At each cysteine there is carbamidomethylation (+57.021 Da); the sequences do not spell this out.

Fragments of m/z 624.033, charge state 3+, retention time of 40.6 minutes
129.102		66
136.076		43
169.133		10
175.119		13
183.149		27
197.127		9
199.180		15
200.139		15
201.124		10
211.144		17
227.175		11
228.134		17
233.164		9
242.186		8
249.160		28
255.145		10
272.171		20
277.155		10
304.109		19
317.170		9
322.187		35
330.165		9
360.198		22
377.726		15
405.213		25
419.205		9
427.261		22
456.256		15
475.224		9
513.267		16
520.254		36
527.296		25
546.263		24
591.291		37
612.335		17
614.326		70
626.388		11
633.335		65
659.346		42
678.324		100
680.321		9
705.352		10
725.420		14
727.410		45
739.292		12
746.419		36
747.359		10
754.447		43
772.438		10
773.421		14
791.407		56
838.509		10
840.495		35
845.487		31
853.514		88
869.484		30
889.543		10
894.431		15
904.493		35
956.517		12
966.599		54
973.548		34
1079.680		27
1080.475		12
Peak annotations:
- y(1), 175.119
- y(2), 272.171
- y(3), 419.205
- y(4), 520.254
- y(5), 591.291
- y(6), 678.324
- y(7), 791.407
- y(8), 904.493
- b(2), 242.186
- b(6), 626.388
- b(7), 754.447
- b(7)²⁺, 377.726
- b(8), 853.514
- b(8)²⁺, 427.261
- b(9), 966.599
- b(10), 1079.680
- y(2)-NH3, 255.145
- y(4)-CH4SO, 456.256
- y(5)-CH4SO, 527.296
- y(6)-CH4SO, 614.326
- y(7)-CH4SO, 727.410
- y(8)-CH4SO, 840.495
- internal-PTSVQ, 513.267
- internal-PTSVQV, 612.335
Assignment: KLPTSVQVILLSATM[Oxidation]PR
Certainty: confident, 99%
Mods: oxidation on M15
Theoretical neutral mass: 1869.0758 Da
Matched intensity: 50%
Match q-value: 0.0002
From protein: RNA helicase (pdam_00023652, A0A3M6TQ04)

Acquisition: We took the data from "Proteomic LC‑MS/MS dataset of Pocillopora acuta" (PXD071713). Derived from Pocillopora acuta. Conditions of this sample: material: whole larvae (pool of 10); time: stage 4 settler. Cleaved with trypsin. Measured on Q Exactive HF (HCD).